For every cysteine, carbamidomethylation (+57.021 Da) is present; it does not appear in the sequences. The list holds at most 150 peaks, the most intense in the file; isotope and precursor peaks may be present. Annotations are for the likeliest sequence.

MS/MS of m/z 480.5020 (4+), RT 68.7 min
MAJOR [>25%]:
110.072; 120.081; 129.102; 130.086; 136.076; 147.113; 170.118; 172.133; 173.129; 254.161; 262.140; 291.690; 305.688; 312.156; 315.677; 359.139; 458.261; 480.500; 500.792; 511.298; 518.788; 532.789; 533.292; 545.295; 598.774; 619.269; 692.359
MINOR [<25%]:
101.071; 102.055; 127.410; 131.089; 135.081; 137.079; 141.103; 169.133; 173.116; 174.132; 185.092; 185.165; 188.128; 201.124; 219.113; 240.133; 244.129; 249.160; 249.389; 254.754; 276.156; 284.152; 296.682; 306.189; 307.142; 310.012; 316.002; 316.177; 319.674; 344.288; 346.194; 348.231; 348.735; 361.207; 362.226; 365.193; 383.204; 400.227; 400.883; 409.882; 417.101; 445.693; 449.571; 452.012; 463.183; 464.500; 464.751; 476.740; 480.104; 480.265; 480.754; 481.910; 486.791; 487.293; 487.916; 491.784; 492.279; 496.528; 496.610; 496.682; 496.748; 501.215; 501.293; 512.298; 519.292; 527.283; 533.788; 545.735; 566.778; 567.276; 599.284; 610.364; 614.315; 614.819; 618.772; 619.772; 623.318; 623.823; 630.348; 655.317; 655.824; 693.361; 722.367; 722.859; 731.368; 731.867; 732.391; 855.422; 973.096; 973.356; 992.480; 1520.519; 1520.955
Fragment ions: {"102.06": "imm(E)", "110.07": "imm(H)", "120.08": "imm(F)", "129.10": "y1-H2O", "130.09": "y1-NH3", "131.09": "y1-NH3+i", "136.08": "imm(Y)", "137.08": "imm(Y)+i", "147.11": "y1", "185.09": "int. SP", "244.13": "y2-H2O", "254.16": "b2", "262.14": "y2", "296.68": "b5-H2O(2+)", "305.69": "b5(2+)", "306.19": "b5(2+)+i", "312.16": "int. PVD", "361.21": "y3", "362.23": "b6(2+)", "365.19": "b3-H2O", "383.20": "b3", "409.88": "b10(3+)", "458.26": "y4", "464.50": "parent-CH4SO(4+)", "464.75": "parent-CH4SO(4+)+i", "480.50": "parent(4+)", "480.75": "parent(4+)+i", "487.92": "b12(3+)", "496.75": "y8(2+)", "511.30": "b4", "512.30": "b4+i", "527.28": "y5-H2O", "532.79": "b9(2+)", "533.29": "b9(2+)+i", "545.30": "y5", "566.78": "y10-CH4SO(2+)", "567.28": "y10-CH4SO(2+)+i", "598.77": "y10(2+)", "610.36": "b5", "614.32": "b10(2+)", "614.82": "b10(2+)+i", "623.32": "y11-CH4SO(2+)", "623.82": "y11-CH4SO(2+)+i", "655.32": "y11(2+)", "655.82": "y11(2+)+i", "692.36": "y6", "693.36": "y6+i", "722.37": "b12-H2O(2+)", "722.86": "b12-NH3(2+)", "731.37": "b12(2+)", "731.87": "b12(2+)+i", "855.42": "y7", "992.48": "y8"}
Candidates, best first:
* RPEKVIGM[Oxidation]HYFSPVDK (99%)
Theoretical neutral mass: 1917.9771 Da | Precursor error: +0.9 ppm | Backbone bonds with an ion: 13 of 15 | Protein's organism: Homo sapiens | Observed mass: 1917.979 Da | Residues the ladder does not order: R1-P2, G7-M8

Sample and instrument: The sample was obtained from Homo sapiens. The proteins had been digested by trypsin. Which fragmentation method? HCD.